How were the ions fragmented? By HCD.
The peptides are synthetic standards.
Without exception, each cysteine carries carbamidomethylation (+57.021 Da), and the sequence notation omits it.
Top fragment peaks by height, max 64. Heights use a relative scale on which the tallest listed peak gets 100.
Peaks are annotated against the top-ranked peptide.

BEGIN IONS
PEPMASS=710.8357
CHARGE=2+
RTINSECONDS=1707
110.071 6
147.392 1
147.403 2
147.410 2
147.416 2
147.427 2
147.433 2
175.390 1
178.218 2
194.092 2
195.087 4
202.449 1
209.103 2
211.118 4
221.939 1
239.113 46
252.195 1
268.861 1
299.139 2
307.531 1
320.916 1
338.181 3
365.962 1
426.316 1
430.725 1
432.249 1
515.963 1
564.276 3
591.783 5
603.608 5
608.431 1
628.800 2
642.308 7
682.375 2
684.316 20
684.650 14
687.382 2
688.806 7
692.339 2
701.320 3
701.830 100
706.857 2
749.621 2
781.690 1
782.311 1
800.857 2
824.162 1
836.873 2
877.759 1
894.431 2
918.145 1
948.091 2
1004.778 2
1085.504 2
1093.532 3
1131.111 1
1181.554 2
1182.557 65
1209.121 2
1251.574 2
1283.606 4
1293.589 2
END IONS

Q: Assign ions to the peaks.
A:
- y2 +YR, 338.18
- y4 +PE, 564.28
- y5 +Q, 692.34
- y8 +YMV, 1085.50
- y9 +P, 1182.56
- y9(2+), 591.78
- y10 +T, 1283.61
- y10(2+), 642.31
- b2 +HT, 239.11
- a2, 211.12
- precursor-H2O(2+), 701.83
- imm H, 110.07

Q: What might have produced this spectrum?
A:
1) HTPYMVQPEYR - 98%

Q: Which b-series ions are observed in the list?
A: b2.

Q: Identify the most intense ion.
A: What appears at m/z 701.830 is precursor-H2O(2+), namely the whole peptide after loss of water.

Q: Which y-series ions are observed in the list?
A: y2, y4, y5, y8, y9 and y10.

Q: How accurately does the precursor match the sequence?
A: The calculated m/z is 710.8375, so the error is -2.6 ppm.